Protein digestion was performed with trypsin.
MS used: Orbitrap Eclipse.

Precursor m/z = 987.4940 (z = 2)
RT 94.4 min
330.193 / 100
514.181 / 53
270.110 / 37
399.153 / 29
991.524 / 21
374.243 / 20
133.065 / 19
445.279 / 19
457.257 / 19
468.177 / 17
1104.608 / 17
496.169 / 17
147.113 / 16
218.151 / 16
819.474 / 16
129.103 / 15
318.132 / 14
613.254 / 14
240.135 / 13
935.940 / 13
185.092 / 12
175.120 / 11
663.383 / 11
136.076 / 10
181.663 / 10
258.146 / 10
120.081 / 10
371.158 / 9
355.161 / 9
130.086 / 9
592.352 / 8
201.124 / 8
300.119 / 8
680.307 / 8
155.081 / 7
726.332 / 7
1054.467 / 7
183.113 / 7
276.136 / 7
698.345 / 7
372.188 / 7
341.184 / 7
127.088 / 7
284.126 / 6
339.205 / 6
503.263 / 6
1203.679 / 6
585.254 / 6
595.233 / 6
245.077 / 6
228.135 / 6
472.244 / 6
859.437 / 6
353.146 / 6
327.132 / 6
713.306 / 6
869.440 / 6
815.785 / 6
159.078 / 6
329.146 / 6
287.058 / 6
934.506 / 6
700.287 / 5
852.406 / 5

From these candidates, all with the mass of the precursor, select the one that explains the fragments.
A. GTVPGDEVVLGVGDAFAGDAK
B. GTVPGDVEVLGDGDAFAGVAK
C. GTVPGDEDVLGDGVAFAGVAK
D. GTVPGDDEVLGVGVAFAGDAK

Answer: C
Looking at matched b and y ions, we get 4 for A, 8 for B, 13 for C and 8 for D.

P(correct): 99%
Fragment annotation:
120.081  immonium F
129.103  y1-H2O
130.086  y1-NH3
147.113  y1
159.078  b2
201.124  y2-NH3
218.151  y2
228.135  internal GVA
240.135  b3-H2O
258.146  b3
270.110  internal PGD
276.136  internal FAG
329.146  internal GDGV
374.243  y4
399.153  internal PGDE
445.279  y5
514.181  internal PGDED
592.352  y6
663.383  y7
819.474  y9
934.506  y10
991.524  y11
1104.608  y12
1203.679  y13